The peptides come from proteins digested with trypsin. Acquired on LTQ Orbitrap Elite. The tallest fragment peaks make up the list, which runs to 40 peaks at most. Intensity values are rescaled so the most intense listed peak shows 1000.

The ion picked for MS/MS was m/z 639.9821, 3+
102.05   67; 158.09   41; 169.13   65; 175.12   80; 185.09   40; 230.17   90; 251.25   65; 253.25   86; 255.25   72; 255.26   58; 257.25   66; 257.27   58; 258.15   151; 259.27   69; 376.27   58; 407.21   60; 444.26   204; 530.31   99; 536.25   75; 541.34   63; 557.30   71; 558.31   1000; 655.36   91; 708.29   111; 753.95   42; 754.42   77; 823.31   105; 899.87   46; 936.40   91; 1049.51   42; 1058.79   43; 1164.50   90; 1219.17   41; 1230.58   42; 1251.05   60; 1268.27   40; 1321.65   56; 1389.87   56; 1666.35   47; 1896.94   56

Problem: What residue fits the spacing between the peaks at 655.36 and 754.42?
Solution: The spacing of 99.06 matches valine (V), whose residue mass is 99.07.

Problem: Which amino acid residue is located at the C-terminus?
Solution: Arginine (R)

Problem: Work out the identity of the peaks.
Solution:
175.12: y1 +R
407.21: y3 +MT
536.25: y4 +E
708.29: y6 +GD
823.31: y7 +D
936.40: y8 +L
1164.50: y10 +VE
444.26: b2 +(+229.16)-VD
558.31: b3 +N
655.36: b4 +P
754.42: b5 +V
158.09: y1-NH3
258.15: y2-H2O
530.31: a3
102.05: E immonium
230.17: whole tag

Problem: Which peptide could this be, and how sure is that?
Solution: (+229.16)-VDNPVVELDGDEMTR 99%

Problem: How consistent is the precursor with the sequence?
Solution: Referenced to the computed m/z of 639.9857, the error is -5.6 ppm.

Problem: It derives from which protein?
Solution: Isocitrate dehydrogenase [NADP] (I1VYX6), residues 44 to 58; the same sequence is also encoded elsewhere (other genes: 3).